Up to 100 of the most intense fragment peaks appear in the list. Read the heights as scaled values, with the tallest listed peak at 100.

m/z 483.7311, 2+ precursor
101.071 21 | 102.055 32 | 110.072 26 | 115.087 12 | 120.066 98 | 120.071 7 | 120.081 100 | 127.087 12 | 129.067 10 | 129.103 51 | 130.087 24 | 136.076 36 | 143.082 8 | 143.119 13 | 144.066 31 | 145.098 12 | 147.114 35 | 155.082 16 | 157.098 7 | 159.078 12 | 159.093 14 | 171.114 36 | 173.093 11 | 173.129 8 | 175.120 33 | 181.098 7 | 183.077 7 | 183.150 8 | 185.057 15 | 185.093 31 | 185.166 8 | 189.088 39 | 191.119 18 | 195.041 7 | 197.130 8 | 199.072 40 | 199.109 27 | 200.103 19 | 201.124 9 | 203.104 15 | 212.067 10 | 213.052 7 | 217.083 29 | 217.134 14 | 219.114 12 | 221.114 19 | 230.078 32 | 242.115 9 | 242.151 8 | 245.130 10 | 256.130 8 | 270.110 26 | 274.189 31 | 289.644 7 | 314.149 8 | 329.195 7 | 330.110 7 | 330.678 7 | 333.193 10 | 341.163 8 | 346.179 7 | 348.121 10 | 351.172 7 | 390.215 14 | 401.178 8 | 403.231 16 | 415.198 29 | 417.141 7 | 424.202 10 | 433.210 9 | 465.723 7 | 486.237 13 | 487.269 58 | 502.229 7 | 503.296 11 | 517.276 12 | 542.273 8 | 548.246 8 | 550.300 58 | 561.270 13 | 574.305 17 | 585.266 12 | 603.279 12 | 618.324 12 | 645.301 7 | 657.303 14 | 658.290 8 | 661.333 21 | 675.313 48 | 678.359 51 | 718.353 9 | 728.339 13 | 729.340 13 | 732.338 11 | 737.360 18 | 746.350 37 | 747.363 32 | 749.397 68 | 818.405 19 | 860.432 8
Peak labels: {"y1 +T": 120.066, "y2 +T": 221.114, "b2 +TP": 199.109, "b3 +F": 346.179, "b4 +S": 433.210, "b6 +AG": 561.270, "b7 +N": 675.313, "b8 +A": 746.350, "y1-H2O": 102.055, "y2-H2O": 203.104, "y7-H2O": 603.279, "b2-H2O": 181.098, "b4-H2O": 415.198, "b5-H2O": 486.237, "b7-H2O": 657.303, "b7-NH3": 658.290, "b8-H2O": 728.339, "a2": 171.114, "a8": 718.353, "internal AGNA": 314.149, "immonium F": 120.081}
Proposed sequence: TPFSAGNATT
Confidence: secure, 99%
Not ruled out: n/a
PTMs: none | Chemical formula: C41H63N11O16 | Calculated mass: 965.4454 Da | Intensity explained: 29% | Backbone bonds with an ion: 7 of 9 | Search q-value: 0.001 | Observed mass: 965.448 Da

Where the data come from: Digested with trypsin. The mass spectrometer used was Orbitrap Fusion, with HCD as the fragmentation method.